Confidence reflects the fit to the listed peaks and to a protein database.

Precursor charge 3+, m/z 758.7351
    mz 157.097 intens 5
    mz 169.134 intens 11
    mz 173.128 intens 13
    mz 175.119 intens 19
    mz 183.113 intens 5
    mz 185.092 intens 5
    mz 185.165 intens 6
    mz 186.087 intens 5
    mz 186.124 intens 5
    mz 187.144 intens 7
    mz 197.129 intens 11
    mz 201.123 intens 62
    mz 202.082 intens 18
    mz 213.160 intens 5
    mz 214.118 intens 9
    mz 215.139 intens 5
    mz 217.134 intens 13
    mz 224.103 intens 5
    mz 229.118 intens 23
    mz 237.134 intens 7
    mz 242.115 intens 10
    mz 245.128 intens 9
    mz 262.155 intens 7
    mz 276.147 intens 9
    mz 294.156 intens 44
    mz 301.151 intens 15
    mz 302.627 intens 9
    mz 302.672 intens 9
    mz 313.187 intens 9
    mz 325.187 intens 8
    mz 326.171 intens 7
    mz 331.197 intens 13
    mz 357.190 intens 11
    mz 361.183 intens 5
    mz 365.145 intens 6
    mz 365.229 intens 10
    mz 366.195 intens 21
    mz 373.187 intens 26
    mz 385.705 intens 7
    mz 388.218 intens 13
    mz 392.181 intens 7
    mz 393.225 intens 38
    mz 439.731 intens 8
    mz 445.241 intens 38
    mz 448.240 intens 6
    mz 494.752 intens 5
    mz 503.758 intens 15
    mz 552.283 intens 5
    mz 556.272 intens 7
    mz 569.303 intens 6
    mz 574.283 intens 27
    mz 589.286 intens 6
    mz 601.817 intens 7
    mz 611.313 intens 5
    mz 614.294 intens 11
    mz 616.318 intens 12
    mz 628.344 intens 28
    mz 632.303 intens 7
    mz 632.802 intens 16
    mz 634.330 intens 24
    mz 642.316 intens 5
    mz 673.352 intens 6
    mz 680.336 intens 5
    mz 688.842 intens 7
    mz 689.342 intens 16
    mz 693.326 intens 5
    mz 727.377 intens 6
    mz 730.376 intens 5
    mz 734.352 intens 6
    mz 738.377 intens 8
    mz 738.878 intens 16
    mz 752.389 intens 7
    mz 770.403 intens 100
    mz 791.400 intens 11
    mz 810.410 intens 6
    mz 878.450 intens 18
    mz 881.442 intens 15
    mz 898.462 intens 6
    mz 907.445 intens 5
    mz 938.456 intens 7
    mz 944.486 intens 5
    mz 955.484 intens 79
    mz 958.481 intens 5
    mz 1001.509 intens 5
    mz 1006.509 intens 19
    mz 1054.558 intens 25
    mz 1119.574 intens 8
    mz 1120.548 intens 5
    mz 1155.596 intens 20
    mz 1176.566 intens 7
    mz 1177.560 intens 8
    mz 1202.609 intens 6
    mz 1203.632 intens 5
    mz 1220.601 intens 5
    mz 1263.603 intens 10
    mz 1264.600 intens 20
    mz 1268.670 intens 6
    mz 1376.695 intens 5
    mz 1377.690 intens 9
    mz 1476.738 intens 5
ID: GVHVPGSPFQLTVGQPVEGGPSK, secure
Chemical formula: C102H160N28O31 | Monoisotopic mass: 2273.1804 Da | Mass error: +1.3 ppm | Cleavages seen: 17 of 22 | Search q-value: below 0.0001 | Protein match: Filamin (EmuJ_000859700, A0A068YFL8) | Protein positions: 1830-1852 | Organism: Echinococcus multilocularis | Measured neutral mass: 2273.183 Da | Order not shown by the fragments: G1-V2, P5-S7, P21-K23
Fragment matches: 331.20: y3; 388.22: y4; 445.24: y5; 574.28: y6; 673.35: y7; 770.40: y8; 385.71: y8^2; 898.46: y9; 955.48: y10; 1054.56: y11; 1155.60: y12; 157.10: b2; 294.16: b3; 393.23: b4; 634.33: b7; 366.20: b8^2; 878.45: b9; 439.73: b9^2; 1006.51: b10; 503.76: b10^2; 313.19: y3-H2O; 214.12: y5-H2O^2; 556.27: y6-H2O; 752.39: y8-H2O; 881.44: y9-NH3; 938.46: y10-NH3; 569.30: y12-H2O^2; 276.15: b3-H2O; 616.32: b7-H2O; 357.19: b8-H2O^2; 494.75: b10-H2O^2; 601.82: b12-H2O^2; 365.23: a4; 169.13: internal VP-CO; 173.13: internal TV-CO; 183.11: internal TV-H2O; 185.09: internal SP; 186.09: internal GQ; 187.14: internal LT-CO; 197.13: internal VP; 201.12: internal TV; 215.14: internal LT; 217.13: internal PF-CO; 224.10: internal PGS-H2O; 229.12: internal VE; 237.13: internal VH; 242.12: internal PGS; 245.13: internal PF; 325.19: internal QPV; 326.17: internal PVE; 373.19: internal PFQ; 614.29: internal PGSPFQ

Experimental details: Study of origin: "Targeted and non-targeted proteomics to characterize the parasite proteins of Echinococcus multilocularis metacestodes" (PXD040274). The sample analysed here came from Echinococcus multilocularis. Experimental condition: material: metacestode vesicle tissue; method: nanoLC C18, Q Exactive, data-dependent label-free. Proteolysis: trypsin. Note that fragmentation was by HCD.